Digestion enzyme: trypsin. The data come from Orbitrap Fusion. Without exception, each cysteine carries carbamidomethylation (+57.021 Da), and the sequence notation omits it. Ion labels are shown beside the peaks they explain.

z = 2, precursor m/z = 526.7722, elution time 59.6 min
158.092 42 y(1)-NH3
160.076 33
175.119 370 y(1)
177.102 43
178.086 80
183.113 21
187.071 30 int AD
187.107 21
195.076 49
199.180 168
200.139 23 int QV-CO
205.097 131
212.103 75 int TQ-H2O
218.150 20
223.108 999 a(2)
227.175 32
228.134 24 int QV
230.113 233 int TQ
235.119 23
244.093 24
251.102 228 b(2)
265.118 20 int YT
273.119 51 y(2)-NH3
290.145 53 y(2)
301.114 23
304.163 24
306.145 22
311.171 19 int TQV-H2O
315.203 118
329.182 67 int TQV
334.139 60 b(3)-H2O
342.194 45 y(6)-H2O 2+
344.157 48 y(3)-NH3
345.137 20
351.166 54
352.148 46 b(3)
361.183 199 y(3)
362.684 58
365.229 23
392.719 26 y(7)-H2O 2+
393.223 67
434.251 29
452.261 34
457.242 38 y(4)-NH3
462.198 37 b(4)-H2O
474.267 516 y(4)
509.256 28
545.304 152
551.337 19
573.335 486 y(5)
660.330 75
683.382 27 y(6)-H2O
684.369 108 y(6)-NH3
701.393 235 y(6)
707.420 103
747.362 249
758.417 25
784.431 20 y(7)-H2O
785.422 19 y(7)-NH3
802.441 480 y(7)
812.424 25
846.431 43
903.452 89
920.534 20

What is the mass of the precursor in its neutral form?
1051.530 Da, calculated as (m/z − 1.00728) × 2.

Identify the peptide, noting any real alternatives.
SYTQVLADR [very strong, 99%]
Likely co-fragmented peptide: LIGADGENVGVVHPAK (3+), giving y(2) 218.15, b(2) 227.18, y(3) 315.20, y(4) 452.26, y(7) 707.42, y(9) 920.53